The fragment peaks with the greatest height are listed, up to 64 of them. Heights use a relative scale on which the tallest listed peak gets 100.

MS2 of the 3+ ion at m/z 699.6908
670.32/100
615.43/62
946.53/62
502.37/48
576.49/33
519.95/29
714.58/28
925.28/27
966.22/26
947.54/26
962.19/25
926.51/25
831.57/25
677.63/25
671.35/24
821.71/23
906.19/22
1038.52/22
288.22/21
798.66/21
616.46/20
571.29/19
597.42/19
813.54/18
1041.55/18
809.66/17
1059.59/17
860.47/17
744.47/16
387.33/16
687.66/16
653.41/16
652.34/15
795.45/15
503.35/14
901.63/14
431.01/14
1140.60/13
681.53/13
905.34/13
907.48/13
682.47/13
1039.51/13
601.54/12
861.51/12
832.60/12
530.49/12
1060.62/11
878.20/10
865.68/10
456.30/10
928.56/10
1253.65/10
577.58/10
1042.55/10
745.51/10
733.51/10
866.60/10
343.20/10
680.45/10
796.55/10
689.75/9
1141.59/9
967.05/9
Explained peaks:
288.22 → y2
387.33 → y3
502.37 → y4
615.43 → y5
744.47 → y6
831.57 → y7
946.53 → y8
1059.59 → y9
530.49 → y9++
714.58 → y13++
821.71 → y15++
878.20 → y16++
343.20 → b3
456.30 → b4
571.29 → b5
670.32 → b6
1038.52 → b10
519.95 → b10++
576.49 → b11++
677.63 → b13++
798.66 → b15++
962.19 → b18++
597.42 → y5-H2O
813.54 → y7-H2O
928.56 → y8-H2O
652.34 → b6-H2O
907.48 → b9-H2O
503.35 → y4 iso1
616.46 → y5 iso1
671.35 → b6 iso1
745.51 → y6 iso1
832.60 → y7 iso1
947.54 → y8 iso1
1039.51 → b10 iso1
1060.62 → y9 iso1
Ranking:
* (+42.01)-ANDIDVPSALIDSEIDVLR (confidence 80%)

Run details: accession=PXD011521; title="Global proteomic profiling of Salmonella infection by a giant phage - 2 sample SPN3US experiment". The digestion used trypsin. The mass spectrometer was LTQ Orbitrap Velos. Expect fragment mass errors of up to 0.5 m/z.